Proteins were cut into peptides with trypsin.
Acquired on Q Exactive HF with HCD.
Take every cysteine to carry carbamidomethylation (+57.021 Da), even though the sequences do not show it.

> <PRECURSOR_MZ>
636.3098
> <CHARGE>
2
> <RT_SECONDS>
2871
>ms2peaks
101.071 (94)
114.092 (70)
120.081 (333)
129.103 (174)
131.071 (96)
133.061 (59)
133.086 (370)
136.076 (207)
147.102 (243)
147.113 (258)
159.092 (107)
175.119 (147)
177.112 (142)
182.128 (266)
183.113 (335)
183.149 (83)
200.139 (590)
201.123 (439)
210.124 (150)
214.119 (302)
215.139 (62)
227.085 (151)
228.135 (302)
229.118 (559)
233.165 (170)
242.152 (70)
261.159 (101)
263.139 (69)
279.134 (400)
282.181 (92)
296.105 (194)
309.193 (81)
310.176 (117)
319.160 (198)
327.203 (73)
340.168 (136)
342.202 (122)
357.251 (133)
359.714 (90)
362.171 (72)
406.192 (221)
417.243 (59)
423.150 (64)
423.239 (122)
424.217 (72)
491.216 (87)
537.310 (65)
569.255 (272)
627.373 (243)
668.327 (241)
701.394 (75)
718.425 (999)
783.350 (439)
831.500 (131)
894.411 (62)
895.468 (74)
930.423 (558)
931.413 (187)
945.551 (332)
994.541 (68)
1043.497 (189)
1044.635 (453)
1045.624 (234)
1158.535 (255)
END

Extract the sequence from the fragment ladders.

Converting the precursor at m/z 636.3098 (2+) to neutral mass gives 1270.605 Da.

y series | from C-terminus | start H2O + H+ (19.018):
y1 147.113: +128.095 = K
y3 319.160: +172.047 = a mass that would fit D + G
y4 406.192: +87.032 = S
y5 569.255: +163.063 = Y
y6 668.327: +99.072 = V
y7 783.350: +115.023 = D
y8 930.423: +147.073 = F
y9 1043.497: +113.074 = L/I
y10 1158.535: +115.038 = D
Subtracting the last y ion from MH+: 113.08 = L/I

Start at 1.007 (a proton) and follow the b series from the N-terminus:
b2 229.118: +228.111 = a mass that would fit D + L/I, or E + V, or M + P
b3 342.202: +113.084 = L/I

The steps fix LDLFDVYS[172.047 Da]K, where a mass stands for residues that they leave open. Any L could be I.

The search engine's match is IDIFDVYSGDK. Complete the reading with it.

172.047 = GD (calculated 172.048)
Its calculated mass is 1270.608 Da, and the precursor gives 1270.605.

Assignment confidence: 99%
Identified fragments: 147.113 = y(1), 319.160 = y(3), 406.192 = y(4), 569.255 = y(5), 668.327 = y(6), 783.350 = y(7), 930.423 = y(8), 1043.497 = y(9), 1158.535 = y(10), 229.118 = b(2), 342.202 = b(3), 129.103 = y(1)-H2O, 201.123 = a(2), 362.171 = int. FDV, 423.150 = int. YSGD, 491.216 = int. DIFD, 120.081 = immonium F, 136.076 = immonium Y